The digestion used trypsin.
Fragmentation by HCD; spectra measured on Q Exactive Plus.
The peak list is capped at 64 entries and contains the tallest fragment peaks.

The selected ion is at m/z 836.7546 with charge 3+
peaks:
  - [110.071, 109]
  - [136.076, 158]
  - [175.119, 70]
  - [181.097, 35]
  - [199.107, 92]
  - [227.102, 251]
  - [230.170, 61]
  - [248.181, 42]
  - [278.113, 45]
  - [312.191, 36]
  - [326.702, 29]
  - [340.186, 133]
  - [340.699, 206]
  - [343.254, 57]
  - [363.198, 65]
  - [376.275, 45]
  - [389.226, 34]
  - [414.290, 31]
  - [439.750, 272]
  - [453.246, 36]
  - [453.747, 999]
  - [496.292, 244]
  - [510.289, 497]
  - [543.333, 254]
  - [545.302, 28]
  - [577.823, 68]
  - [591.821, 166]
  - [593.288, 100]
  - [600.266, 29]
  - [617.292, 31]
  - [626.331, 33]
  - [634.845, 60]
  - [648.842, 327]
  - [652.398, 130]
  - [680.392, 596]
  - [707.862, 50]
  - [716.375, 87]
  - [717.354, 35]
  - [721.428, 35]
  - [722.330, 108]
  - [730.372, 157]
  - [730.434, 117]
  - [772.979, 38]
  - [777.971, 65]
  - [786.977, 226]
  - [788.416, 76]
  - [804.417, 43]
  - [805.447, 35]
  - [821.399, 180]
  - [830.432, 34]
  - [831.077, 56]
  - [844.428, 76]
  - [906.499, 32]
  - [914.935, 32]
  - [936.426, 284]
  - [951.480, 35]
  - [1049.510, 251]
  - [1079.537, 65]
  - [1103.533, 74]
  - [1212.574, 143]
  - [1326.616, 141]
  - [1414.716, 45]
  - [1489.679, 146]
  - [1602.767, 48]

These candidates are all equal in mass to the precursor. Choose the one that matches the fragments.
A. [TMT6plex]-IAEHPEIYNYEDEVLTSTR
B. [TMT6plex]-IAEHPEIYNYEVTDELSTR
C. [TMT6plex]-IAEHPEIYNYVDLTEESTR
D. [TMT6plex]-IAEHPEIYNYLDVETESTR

Candidate D. A count of matched b and y ions gives 21 for A, 22 for B, 21 for C and 24 for D.

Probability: 0.99
Assigned peaks:
- b6^2, 453.75
- b4, 680.39
- b7^2, 510.29
- b9^2, 648.84
- y8, 936.43
- b3, 543.33
- y9, 1049.51
- int. PE, 227.10
- b4^2, 340.70
- y7, 821.40
- b8^2, 591.82
- immonium Y, 136.08
- b10^2, 730.37
- y12, 1489.68
- y10, 1212.57
- y11, 1326.62
- int. PEI, 340.19
- a4, 652.40
- immonium H, 110.07
- y6, 722.33
- y5, 593.29
- int. PE-28, 199.11
- b12^2, 844.43
- y1, 175.12
- y3, 363.20
- cleaved tag, 230.17
- b1, 343.25
- precursor-17^3, 831.08
- y13, 1602.77
- int. YN, 278.11
- b5^2, 389.23
- y15^2, 914.94
- int. PEIYN, 617.29
- b2, 414.29